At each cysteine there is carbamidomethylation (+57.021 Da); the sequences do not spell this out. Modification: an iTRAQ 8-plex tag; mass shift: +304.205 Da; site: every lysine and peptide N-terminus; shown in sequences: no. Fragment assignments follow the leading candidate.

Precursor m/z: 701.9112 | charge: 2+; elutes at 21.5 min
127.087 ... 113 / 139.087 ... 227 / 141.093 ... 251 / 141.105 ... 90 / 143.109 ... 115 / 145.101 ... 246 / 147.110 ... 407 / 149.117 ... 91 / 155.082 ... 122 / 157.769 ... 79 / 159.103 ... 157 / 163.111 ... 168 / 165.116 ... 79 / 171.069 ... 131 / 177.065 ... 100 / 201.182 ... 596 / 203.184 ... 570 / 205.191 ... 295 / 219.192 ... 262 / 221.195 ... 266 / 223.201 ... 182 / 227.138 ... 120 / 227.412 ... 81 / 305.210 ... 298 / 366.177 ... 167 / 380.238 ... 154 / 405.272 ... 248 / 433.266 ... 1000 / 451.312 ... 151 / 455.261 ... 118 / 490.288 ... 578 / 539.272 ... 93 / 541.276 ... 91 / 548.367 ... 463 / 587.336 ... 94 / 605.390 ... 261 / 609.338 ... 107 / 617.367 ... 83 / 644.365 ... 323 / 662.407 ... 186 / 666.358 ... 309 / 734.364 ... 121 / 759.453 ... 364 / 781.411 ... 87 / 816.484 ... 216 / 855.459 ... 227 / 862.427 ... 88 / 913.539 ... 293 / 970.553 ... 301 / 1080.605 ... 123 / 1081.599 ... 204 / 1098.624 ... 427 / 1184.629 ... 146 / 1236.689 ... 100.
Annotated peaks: 451.312: y1; 548.367: y2; 605.390: y3; 662.407: y4; 759.453: y5; 380.238: y5++; 816.484: y6; 913.539: y7; 970.553: y8; 433.266: b1; 490.288: b2; 587.336: b3; 644.365: b4; 855.459: b7; 781.411: b6-NH3; 405.272: a1; 305.210: intact tag
Proposed peptide: QGPGPGGPK
Probability correct: 0.99
Modified residues: only the fixed ones; Molecular formula: C48[13C]14H103N17[15N]2O17; Calculated mass: 1401.8190 Da; Precursor error: -7.9 ppm; Bond coverage: 8 of 8; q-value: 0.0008; Order taken from the database: none

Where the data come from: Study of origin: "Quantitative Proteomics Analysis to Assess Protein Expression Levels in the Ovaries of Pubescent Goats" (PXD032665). The sample was taken from Capra hircus. Recorded for this sample: strain: Anhui white goat; material: ovary; itraq mix: prepubertal and pubertal ovaries. The digest was prepared with trypsin. For these measurements the instrument was Q Exactive HF.